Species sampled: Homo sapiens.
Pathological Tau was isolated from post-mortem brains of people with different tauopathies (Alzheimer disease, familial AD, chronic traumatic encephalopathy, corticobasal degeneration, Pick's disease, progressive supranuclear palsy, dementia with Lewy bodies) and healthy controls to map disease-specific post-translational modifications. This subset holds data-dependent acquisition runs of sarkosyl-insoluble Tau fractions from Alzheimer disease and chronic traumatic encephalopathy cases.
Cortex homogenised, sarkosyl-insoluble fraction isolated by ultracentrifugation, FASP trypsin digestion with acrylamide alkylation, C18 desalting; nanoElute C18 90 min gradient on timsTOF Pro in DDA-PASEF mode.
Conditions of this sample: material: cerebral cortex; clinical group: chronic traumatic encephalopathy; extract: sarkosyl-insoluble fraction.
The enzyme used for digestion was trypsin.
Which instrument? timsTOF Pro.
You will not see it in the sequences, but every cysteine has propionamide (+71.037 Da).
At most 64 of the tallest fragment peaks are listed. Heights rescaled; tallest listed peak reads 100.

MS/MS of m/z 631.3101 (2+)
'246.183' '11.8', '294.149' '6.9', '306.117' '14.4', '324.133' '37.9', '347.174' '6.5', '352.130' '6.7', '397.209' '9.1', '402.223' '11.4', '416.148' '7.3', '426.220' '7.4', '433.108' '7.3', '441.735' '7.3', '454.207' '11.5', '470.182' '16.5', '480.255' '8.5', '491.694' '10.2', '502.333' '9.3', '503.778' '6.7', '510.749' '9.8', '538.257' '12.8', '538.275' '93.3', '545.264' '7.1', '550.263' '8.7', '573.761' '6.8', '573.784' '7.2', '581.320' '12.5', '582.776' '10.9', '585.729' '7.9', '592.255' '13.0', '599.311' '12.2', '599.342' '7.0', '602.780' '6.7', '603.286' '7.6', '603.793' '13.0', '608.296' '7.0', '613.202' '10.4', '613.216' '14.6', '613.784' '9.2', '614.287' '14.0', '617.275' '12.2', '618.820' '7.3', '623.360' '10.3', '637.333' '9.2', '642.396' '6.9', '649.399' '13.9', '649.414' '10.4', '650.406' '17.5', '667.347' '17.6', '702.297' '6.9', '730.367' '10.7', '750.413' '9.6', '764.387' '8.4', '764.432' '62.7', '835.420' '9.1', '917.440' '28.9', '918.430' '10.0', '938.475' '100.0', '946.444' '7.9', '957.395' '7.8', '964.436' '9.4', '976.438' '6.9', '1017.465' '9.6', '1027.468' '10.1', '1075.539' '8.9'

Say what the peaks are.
[(502.333, "y4"), (649.399, "y5 +F"), (764.432, "y6 +D"), (938.475, "y7 +C"), (1075.539, "y8 +H"), (538.275, "y8²⁺"), (324.133, "b3 +GEH"), (613.202, "b5 +CD"), (306.117, "b3-H2O")]

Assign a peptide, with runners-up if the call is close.
GEHCDFTILR
Estimated probability: 0.99

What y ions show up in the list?
y4, y5, y6, y7 and y8.

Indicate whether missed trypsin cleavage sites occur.
Zero missed sites.